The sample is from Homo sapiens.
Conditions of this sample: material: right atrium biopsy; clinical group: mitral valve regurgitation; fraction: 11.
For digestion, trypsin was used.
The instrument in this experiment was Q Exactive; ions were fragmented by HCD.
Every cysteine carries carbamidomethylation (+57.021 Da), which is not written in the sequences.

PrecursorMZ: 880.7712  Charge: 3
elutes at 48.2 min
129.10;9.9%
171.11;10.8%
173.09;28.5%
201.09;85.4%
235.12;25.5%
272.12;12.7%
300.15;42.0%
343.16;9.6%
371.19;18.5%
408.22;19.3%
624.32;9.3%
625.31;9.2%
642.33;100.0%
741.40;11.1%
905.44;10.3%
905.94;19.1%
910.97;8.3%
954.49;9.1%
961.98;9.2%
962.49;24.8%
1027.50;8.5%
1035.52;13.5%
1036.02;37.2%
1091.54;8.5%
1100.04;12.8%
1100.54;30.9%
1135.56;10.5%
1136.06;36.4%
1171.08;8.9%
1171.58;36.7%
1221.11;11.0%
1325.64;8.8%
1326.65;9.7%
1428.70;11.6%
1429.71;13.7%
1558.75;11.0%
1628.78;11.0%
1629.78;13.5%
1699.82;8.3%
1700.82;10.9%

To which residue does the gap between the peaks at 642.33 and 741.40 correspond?
Here the gap is 99.07, a match for valine (V) with its residue mass of 99.07.

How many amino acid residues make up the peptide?
23 residues.

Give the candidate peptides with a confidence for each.
AEVAAEFLNDRVPNCNVVPHFNK (confident)

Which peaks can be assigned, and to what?
408.22	y3
642.33	y5
741.40	y6
1325.64	y11
905.44	y15^2
961.98	y16^2
1035.52	y17^2
1100.04	y18^2
1135.56	y19^2
1171.08	y20^2
201.09	b2
300.15	b3
371.19	b4
129.10	y1-H2O
625.31	y5-NH3
1091.54	y18-NH3^2
173.09	a2
171.11	internal VA
235.12	internal PH
272.12	internal AAE
343.16	internal LND
905.94	y15^2 iso1
1100.54	y18^2 iso1
1326.65	y11 iso1

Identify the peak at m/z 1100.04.
The signal at m/z 1100.04 is annotated y18^2: the last 18 residues (EFLNDRVPNCNVVPHFNK), charge 2+.

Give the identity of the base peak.
m/z 642.33 is y5: the last 5 residues (PHFNK), charge 1+.

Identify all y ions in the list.
y3, y5, y6, y11, y15, y16, y17, y18, y19 and y20.

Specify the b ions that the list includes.
b2, b3 and b4.